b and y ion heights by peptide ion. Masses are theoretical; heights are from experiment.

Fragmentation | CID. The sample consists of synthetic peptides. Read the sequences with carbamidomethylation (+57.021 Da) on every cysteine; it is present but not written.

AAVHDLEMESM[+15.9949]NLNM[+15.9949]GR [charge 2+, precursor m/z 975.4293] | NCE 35
<peak mz="854.858" i="10000"/>[y14 2+]  <peak mz="1571.650" i="4521"/>[y13]
<peak mz="1571.683" i="4521"/>[b14]  <peak mz="1214.496" i="4487"/>[y10]
<peak mz="1457.640" i="4468"/>[b13]  <peak mz="494.236" i="4255"/>[b5]
<peak mz="1456.623" i="4067"/>[y12]  <peak mz="736.362" i="3762"/>[b7]
<peak mz="904.392" i="3660"/>[y15 2+]  <peak mz="720.346" i="3638"/>[y6]
<peak mz="607.320" i="3250"/>[b6]  <peak mz="1344.556" i="3047"/>[b12]
<peak mz="1343.539" i="3035"/>[y11]  <peak mz="493.219" i="2393"/>[y4]
<peak mz="379.176" i="1847"/>[y3]  <peak mz="379.209" i="1847"/>[b4]
<peak mz="1230.513" i="1659"/>[b11]  <peak mz="606.303" i="1166"/>[y5]
<peak mz="888.373" i="1164"/>[b16 2+]  <peak mz="954.413" i="1088"/>[y8]
<peak mz="542.232" i="1078"/>[y9 2+]  <peak mz="542.242" i="1078"/>[b10 2+]
<peak mz="867.381" i="773"/>[y7]  <peak mz="867.403" i="773"/>[b8]
<peak mz="1718.718" i="624"/>[b15]  <peak mz="1775.740" i="596"/>[b16]
<peak mz="672.273" i="568"/>[y11 2+]  <peak mz="859.863" i="543"/>[b15 2+]
<peak mz="434.205" i="348"/>[b8 2+]  <peak mz="729.324" i="346"/>[b13 2+]
<peak mz="786.329" i="303"/>[y13 2+]  <peak mz="786.345" i="303"/>[b14 2+]
<peak mz="996.445" i="174"/>[b9]  <peak mz="1708.709" i="118"/>[y14]

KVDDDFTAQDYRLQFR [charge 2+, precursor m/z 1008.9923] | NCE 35
<peak mz="882.494" i="10000"/>[y6]  <peak mz="1135.490" i="5947"/>[b10]
<peak mz="563.294" i="1600"/>[y8 2+]  <peak mz="563.330" i="1600"/>[y4]
<peak mz="573.251" i="1368"/>[b5]  <peak mz="892.405" i="775"/>[b8]
<peak mz="720.320" i="698"/>[b6]  <peak mz="458.225" i="677"/>[b4]
<peak mz="1444.733" i="617"/>[y11]  <peak mz="1298.554" i="605"/>[b11]
<peak mz="719.431" i="598"/>[y5]  <peak mz="997.521" i="545"/>[y7]
<peak mz="848.402" i="514"/>[b14 2+]  <peak mz="944.945" i="485"/>[y15 2+]
<peak mz="450.246" i="466"/>[y3]  <peak mz="1020.463" i="433"/>[b9]
<peak mz="1559.760" i="428"/>[y12]  <peak mz="821.368" i="372"/>[b7]
<peak mz="343.198" i="341"/>[b3]  <peak mz="649.336" i="309"/>[y10 2+]
<peak mz="649.780" i="309"/>[b11 2+]  <peak mz="1125.580" i="306"/>[y8]
<peak mz="921.936" i="241"/>[b15 2+]  <peak mz="1454.655" i="239"/>[b12]
<peak mz="322.187" i="228"/>[y2]  <peak mz="598.812" i="206"/>[y9 2+]
<peak mz="1297.665" i="205"/>[y10]  <peak mz="1196.617" i="172"/>[y9]
<peak mz="1842.866" i="144"/>[b15]  <peak mz="1674.787" i="132"/>[y13]
<peak mz="784.373" i="112"/>[b13 2+]  <peak mz="1695.797" i="111"/>[b14]
<peak mz="1567.739" i="111"/>[b13]  <peak mz="568.249" i="40"/>[b10 2+]
<peak mz="1789.814" i="21"/>[y14]

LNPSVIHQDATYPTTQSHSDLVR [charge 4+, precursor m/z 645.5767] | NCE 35
<peak mz="589.330" i="10000"/>[y5]  <peak mz="620.818" i="2159"/>[y11 2+]
<peak mz="228.134" i="1329"/>[b2]  <peak mz="690.340" i="927"/>[y18 3+]
<peak mz="752.373" i="732"/>[y20 3+]  <peak mz="752.873" i="732"/>[y13 2+]
<peak mz="822.738" i="494"/>[y22 3+]  <peak mz="702.349" i="438"/>[y12 2+]
<peak mz="723.363" i="304"/>[y19 3+]  <peak mz="670.336" i="226"/>[b12 2+]
<peak mz="414.214" i="196"/>[y11 3+]  <peak mz="784.724" i="148"/>[y21 3+]
<peak mz="788.392" i="139"/>[y14 2+]  <peak mz="468.569" i="122"/>[y12 3+]
<peak mz="538.280" i="119"/>[b10 2+]  <peak mz="845.905" i="105"/>[y15 2+]
<peak mz="909.935" i="103"/>[y16 2+]  <peak mz="588.804" i="100"/>[b11 2+]
<peak mz="652.645" i="81"/>[y17 3+]  <peak mz="726.389" i="76"/>[y6]
<peak mz="624.372" i="71"/>[b6]  <peak mz="387.271" i="68"/>[y3]
<peak mz="194.139" i="68"/>[y3 2+]  <peak mz="572.291" i="64"/>[y10 2+]
<peak mz="1035.006" i="50"/>[y18 2+]  <peak mz="813.421" i="41"/>[y7]
<peak mz="521.767" i="41"/>[y9 2+]  <peak mz="511.287" i="40"/>[b5]
<peak mz="1143.575" i="38"/>[y10]  <peak mz="978.464" i="36"/>[y17 2+]
<peak mz="502.251" i="35"/>[y13 3+]  <peak mz="502.298" i="35"/>[y4]
<peak mz="502.762" i="35"/>[b9 2+]  <peak mz="731.678" i="33"/>[b20 3+]
<peak mz="471.244" i="32"/>[y8 2+]  <peak mz="325.187" i="31"/>[b3]
<peak mz="564.273" i="30"/>[y15 3+]  <peak mz="889.489" i="27"/>[b8]
<peak mz="1240.628" i="26"/>[y11]  <peak mz="761.430" i="26"/>[b7]
<peak mz="941.480" i="24"/>[y8]  <peak mz="1075.553" i="21"/>[b10]
<peak mz="927.455" i="18"/>[b17 2+]  <peak mz="412.219" i="18"/>[b4]
<peak mz="274.187" i="17"/>[y2]  <peak mz="1339.664" i="17"/>[b12]
<peak mz="1176.583" i="17"/>[y21 2+]  <peak mz="1176.601" i="17"/>[b11]
<peak mz="883.939" i="16"/>[b16 2+]  <peak mz="1084.540" i="11"/>[y19 2+]
<peak mz="381.219" i="10"/>[b7 2+]  <peak mz="664.325" i="9"/>[b18 3+]
<peak mz="1039.500" i="9"/>[b19 2+]  <peak mz="407.214" i="7"/>[y7 2+]
<peak mz="525.930" i="6"/>[y14 3+]  <peak mz="445.248" i="5"/>[b8 2+]
<peak mz="1042.528" i="4"/>[y9]  <peak mz="242.801" i="4"/>[y6 3+]
<peak mz="295.169" i="2"/>[y5 2+]  <peak mz="1153.556" i="2"/>[b21 2+]